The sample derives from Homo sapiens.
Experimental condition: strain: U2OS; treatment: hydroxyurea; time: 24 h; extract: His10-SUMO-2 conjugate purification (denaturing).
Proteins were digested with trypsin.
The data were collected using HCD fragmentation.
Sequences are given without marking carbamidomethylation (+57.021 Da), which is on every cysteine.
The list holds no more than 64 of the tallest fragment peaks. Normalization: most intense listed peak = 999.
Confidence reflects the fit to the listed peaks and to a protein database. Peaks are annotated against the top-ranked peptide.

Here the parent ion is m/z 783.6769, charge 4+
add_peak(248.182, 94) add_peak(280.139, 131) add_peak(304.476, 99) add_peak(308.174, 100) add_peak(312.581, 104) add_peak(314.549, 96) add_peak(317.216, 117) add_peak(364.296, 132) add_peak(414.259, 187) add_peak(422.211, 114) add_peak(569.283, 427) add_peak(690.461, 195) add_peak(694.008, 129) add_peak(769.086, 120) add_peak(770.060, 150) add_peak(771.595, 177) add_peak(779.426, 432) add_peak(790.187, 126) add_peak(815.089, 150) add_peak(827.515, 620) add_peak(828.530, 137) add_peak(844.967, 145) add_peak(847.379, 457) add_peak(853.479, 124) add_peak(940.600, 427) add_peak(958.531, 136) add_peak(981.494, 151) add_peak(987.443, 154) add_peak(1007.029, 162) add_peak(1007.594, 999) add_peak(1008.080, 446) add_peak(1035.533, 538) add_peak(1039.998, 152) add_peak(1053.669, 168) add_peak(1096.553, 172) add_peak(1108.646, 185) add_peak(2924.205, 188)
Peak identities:
308.174  b3
317.216  y3
414.259  y7^2
422.211  b4
569.283  b5
690.461  y6
779.426  precursor-17^4
827.515  y7
847.379  b7
940.600  y8
987.443  b9-18
1007.594  y19^2
1039.998  b20^2
1053.669  y9
1096.553  b21^2
Putative peptide: HGINFYDASLGTFGRGGNLTLLHFLLGLK, probable
Theoretical neutral mass: 3130.6716 Da
Cleavages seen: 10 of 28
Measured neutral mass: 3130.678 Da
Order not fixed by the main ion series: H1-I3, Y6-D7, A8-L10, G11-T20, F24-L26, G27-K29